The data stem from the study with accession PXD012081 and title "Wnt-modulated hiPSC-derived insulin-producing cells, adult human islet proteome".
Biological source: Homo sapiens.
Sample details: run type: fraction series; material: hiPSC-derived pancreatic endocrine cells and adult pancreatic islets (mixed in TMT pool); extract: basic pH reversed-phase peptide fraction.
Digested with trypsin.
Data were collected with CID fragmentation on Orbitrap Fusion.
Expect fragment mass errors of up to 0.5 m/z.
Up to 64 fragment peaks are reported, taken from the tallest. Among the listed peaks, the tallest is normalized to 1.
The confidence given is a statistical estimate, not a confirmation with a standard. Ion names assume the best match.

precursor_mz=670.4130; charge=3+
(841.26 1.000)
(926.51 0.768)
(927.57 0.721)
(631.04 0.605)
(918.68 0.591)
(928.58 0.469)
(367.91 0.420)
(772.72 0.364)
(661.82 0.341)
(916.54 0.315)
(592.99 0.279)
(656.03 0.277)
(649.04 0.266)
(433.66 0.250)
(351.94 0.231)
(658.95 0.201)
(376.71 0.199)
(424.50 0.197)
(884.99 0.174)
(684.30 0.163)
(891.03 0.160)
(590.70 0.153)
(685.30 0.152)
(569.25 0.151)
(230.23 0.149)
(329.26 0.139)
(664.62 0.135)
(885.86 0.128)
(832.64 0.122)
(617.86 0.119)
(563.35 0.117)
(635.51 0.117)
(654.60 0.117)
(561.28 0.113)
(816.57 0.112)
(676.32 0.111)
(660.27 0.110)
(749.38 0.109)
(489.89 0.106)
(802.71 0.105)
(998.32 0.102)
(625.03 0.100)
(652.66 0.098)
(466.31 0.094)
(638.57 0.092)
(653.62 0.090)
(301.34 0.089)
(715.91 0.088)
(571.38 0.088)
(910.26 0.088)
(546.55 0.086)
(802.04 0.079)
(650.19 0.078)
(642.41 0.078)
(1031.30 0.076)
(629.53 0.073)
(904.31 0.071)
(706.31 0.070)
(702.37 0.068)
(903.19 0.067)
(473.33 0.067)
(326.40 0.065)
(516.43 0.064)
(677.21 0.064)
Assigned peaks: y4 702.37, y4²⁺ 351.94, y6 +SE 918.68, y7²⁺ +L 516.43, y9²⁺ +LI 629.53, y11²⁺ +AT 715.91, y12²⁺ +N 772.72, y13²⁺ +H 841.26, y13³⁺ 561.28, b1 +(+229.16)-V 329.26, b2 +H 466.31, b4²⁺ +NA 326.40, b7²⁺ +TLI 489.89, b8²⁺ +L 546.55, b10²⁺ +SE 654.60, b3-NH3 563.35, a1 301.34, precursor-H2O³⁺ 664.62
Peptide candidates:
  (+229.16)-VHNATLILSEGLK(+229.16)R (99%)
Formula: C84[13C]8H159N23[15N]2O24
Theoretical neutral mass: 2008.2199 Da
Share of listed intensity explained: 29%
Bonds covered: 8 of 13
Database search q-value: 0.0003
From protein: Glycine dehydrogenase (decarboxylating), mitochondrial (GLDC, P23378)
Protein positions: 411-424
Neutral mass: 2008.217 Da
Order not fixed by the main ion series: S9-E10, G11-R14